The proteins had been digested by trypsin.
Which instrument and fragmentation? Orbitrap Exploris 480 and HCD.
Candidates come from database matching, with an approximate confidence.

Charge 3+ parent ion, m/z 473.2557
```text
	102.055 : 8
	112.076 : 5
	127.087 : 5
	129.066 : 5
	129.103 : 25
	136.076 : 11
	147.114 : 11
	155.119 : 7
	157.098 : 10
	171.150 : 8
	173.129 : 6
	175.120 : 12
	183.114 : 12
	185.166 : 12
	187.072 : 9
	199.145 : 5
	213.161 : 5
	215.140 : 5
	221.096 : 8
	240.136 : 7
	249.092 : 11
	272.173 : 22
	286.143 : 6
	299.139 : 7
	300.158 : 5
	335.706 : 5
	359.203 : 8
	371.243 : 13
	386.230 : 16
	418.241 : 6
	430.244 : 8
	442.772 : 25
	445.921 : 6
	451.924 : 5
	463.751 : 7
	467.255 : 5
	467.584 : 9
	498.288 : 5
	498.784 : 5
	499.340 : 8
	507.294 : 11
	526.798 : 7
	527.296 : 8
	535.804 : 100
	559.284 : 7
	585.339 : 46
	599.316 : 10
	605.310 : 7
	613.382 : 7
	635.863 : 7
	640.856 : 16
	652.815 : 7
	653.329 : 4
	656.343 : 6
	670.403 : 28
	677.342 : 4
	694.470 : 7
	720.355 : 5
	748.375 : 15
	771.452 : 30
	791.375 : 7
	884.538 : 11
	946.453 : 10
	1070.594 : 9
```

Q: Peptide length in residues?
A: Peptide length = 13 residues.

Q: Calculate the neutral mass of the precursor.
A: Neutral mass = 3 × (m/z − 1.00728) = 1416.745 Da.

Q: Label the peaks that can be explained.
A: 175.120: y1 +R, 272.173: y2 +P, 371.243: y3 +V, 499.340: y4 +K, 613.382: y5 +N, 670.403: y6 +G, 335.706: y6++, 771.452: y7 +T, 386.230: y7++, 884.538: y8 +L, 442.772: y8++, 507.294: y9++ +E, 1070.594: y10 +G, 535.804: y10++, 585.339: y11++ +V, 635.863: y12++ +T, 249.092: b2 +M[Oxidation]T, 498.288: y9-H2O++, 498.784: y9-NH3++, 526.798: y10-H2O++, 527.296: y10-NH3++, 221.096: a2, 451.924: precursor-CH4SO+++, 467.255: precursor-H2O+++, 467.584: precursor-NH3+++, 129.103: VG-CO internal, 157.098: VG internal, 187.072: GE internal, 215.140: LT internal, 286.143: VGE internal, 300.158: GEL internal, 102.055: imm(E)

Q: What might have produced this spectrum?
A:
1. M[Oxidation]TVGELTGNKVPR | 99%

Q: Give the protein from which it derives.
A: CBS domain-containing protein (MMP1016, Q6LYH5, Methanococcus maripaludis), residues 188 to 200.

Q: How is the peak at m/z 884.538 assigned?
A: The signal at m/z 884.538 is annotated y8: the last 8 residues (LTGNKVPR), charge 1+.

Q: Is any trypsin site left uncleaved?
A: 1 missed: after K10.